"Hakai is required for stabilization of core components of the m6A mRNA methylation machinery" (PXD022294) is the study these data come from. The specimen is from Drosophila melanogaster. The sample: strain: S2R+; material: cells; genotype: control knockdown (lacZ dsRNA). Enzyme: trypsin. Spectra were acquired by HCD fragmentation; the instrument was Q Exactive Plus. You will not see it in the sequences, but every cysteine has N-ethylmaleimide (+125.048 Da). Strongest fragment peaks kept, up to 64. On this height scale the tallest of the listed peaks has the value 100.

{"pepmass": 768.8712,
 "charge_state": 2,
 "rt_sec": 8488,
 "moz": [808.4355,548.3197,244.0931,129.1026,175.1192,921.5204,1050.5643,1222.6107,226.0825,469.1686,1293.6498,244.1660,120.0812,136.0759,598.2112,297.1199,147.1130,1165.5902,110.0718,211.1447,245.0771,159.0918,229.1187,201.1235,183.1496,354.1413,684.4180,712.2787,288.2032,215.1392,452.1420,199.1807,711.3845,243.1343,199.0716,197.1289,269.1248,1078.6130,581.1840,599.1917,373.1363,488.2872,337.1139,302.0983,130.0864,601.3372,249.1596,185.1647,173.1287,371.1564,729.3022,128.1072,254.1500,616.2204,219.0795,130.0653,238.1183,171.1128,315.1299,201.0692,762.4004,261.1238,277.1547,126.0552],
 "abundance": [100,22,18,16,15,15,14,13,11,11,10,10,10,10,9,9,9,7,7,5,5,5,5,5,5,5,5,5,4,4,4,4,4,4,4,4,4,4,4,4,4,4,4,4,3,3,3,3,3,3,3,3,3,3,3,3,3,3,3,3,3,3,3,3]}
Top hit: ENAGDELPYPYLR (prob. 99%)
Chemical formula: C69H101N17O23
Calculated mass: 1535.7256 Da
Precursor error: +1.4 ppm
Explained intensity: 69%
Backbone bonds with an ion: 10 of 12
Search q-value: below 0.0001
Species: Drosophila melanogaster
Residues whose order the peaks leave open: E1-N2, P10-Y11
Assignments:
136.0759  Y immonium
175.1192  y1
183.1496  int(LP-CO)
211.1447  int(LP)
215.1392  int(EL-CO)
226.0825  b2-H2O
243.1343  int(EL)
244.0931  b2
245.0771  int(DE)
249.1596  int(YL-CO)
261.1238  int(PY)
277.1547  int(YL)
288.2032  y2
297.1199  b3-H2O
302.0983  int(GDE)
315.1299  b3
354.1413  b4-H2O
373.1363  int(AGDE)
469.1686  b5-H2O
548.3197  y4
598.2112  b6-H2O
599.1917  b6-NH3
616.2204  b6
711.3845  y5
712.2787  b7-NH3
729.3022  b7
808.4355  y6
921.5204  y7
1050.5643  y8
1165.5902  y9
1222.6107  y10
1293.6498  y11